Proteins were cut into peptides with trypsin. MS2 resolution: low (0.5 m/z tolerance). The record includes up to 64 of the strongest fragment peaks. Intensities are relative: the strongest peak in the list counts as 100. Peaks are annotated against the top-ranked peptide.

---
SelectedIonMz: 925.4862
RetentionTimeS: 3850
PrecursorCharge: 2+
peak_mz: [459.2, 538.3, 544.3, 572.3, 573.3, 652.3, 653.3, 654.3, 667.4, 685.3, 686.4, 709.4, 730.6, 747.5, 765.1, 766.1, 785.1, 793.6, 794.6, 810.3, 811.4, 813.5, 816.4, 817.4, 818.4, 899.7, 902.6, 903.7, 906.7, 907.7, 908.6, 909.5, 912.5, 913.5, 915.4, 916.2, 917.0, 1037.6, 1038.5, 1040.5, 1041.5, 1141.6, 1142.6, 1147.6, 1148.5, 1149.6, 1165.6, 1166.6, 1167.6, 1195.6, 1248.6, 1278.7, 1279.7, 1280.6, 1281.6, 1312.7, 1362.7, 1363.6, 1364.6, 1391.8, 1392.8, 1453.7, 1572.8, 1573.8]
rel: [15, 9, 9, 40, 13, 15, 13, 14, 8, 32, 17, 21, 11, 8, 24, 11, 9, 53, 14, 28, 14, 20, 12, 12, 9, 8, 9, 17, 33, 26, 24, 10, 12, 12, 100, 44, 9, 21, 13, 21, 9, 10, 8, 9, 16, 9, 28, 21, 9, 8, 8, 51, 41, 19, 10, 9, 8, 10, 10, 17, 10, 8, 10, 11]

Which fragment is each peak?
538.3 -> y4; 652.3 -> y5 +N; 709.4 -> y6 +G; 810.3 -> y7 +T; 1037.6 -> y9 +NL; 1165.6 -> y10 +Q; 1278.7 -> y11 +I; 1391.8 -> y12 +I; 765.1 -> y13^2+ +H; 793.6 -> y14^2+ +G; 459.2 -> b4; 572.3 -> b5 +I; 685.3 -> b6 +I; 813.5 -> b7 +Q; 1040.5 -> b9 +NL; 1141.6 -> b10 +T; 1312.7 -> b12 +GN; 1572.8 -> b14 +FI; 1147.6 -> y10-18; 1148.5 -> y10-17; 667.4 -> b6-18; 544.3 -> a5; 573.3 -> b5 M+1; 686.4 -> b6 M+1; 811.4 -> y7 M+1; 1038.5 -> y9 M+1; 1041.5 -> b9 M+1; 1142.6 -> b10 M+1; 1149.6 -> y10-17 M+1; 1166.6 -> y10 M+1; 1279.7 -> y11 M+1; 1392.8 -> y12 M+1; 1573.8 -> b14 M+1

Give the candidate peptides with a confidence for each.
TYGHIIQNLTGNFIMK
Reliability: almost certain

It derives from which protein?
Predicted membrane protein (NCTC8185_01131, A0A837KXQ9, Streptococcus agalactiae), residues 377 to 392 (other genes whose proteins hold it: 4).

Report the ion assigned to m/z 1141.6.
m/z 1141.6 is identified as b10, representing the first 10 residues (TYGHIIQNLT), charge 1+.